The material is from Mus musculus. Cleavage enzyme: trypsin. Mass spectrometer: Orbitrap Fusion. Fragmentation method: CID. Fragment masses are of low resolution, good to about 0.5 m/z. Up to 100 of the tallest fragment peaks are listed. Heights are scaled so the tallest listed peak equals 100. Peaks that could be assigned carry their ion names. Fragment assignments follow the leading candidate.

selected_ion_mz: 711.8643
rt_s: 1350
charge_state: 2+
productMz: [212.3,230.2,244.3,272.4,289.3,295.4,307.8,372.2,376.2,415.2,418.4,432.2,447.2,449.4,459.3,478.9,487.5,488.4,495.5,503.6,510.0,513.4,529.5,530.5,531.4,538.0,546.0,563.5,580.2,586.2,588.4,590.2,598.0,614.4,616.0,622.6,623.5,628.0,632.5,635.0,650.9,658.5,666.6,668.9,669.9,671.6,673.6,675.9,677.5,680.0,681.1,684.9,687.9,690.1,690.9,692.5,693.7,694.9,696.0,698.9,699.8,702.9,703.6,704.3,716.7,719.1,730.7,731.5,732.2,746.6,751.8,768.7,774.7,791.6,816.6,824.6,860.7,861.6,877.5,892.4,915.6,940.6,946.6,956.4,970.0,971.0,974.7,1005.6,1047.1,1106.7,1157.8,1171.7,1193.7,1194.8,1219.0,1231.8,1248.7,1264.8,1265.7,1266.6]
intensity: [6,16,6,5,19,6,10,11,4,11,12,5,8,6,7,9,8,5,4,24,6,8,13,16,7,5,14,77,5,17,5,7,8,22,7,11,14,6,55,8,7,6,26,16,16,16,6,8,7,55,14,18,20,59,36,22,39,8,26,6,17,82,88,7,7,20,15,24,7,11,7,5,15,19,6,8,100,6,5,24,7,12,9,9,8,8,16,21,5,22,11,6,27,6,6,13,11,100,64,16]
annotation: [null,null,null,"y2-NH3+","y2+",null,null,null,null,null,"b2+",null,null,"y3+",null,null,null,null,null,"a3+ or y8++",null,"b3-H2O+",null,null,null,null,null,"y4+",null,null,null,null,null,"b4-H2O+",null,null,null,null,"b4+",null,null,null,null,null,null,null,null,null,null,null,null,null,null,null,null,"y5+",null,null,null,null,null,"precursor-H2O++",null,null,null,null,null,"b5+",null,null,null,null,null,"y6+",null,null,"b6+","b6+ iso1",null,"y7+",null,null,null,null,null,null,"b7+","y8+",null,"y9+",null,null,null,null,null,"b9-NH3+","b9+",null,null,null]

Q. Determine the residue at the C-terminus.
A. Residue: arginine (R).

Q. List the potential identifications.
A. [+229.1629]-STLTVENC[+57.0215]NR
ID confidence: 0.99
Could also be: none found

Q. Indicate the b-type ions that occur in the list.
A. b2, b4, b5, b6, b7 and b9.

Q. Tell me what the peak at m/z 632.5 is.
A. The signal at m/z 632.5 is annotated b4+: the first 4 residues (STLT), charge 1+.

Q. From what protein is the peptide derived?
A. Titin (Ttn, A2ASS6), residues 30200 to 30209.